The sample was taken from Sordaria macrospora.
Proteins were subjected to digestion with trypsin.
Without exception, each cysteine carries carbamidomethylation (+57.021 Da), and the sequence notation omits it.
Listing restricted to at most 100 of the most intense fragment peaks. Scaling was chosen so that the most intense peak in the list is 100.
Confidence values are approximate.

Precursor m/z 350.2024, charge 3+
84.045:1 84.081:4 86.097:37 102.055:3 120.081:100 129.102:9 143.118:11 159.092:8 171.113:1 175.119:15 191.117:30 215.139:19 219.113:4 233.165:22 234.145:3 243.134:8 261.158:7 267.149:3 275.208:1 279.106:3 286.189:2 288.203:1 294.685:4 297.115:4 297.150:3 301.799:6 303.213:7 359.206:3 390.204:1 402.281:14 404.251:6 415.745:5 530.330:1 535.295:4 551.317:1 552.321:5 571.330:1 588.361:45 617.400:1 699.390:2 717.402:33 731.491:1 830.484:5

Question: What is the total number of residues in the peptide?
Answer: Residue count: 8.

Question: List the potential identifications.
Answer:
- AFLEWVKR 99%

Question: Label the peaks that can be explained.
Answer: 84.045 -> immonium E-18; 84.081 -> immonium K-17; 86.097 -> immonium L/I; 102.055 -> immonium E; 120.081 -> immonium F; 159.092 -> immonium W; 175.119 -> y1; 191.117 -> a2; 215.139 -> int. LE-28; 219.113 -> b2; 233.165 -> int. FL-28; 243.134 -> int. LE; 261.158 -> int. FL; 286.189 -> y2-17; 294.685 -> y4^2; 303.213 -> y2; 359.206 -> y5^2; 390.204 -> int. FLE; 402.281 -> y3; 415.745 -> y6^2; 571.330 -> y4-17; 588.361 -> y4; 699.390 -> y5-18; 717.402 -> y5; 830.484 -> y6

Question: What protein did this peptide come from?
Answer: Indoleamine 2,3-dioxygenase (SMACR_08377, A0A8S8ZL20), residues 338 to 345.

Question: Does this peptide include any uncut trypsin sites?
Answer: Cleavage did not occur after K7; the total is 1.

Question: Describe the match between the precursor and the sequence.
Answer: Theory gives m/z 350.2028; the error is then -1.1 ppm.

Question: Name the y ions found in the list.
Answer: y1, y2, y3, y4, y5 and y6.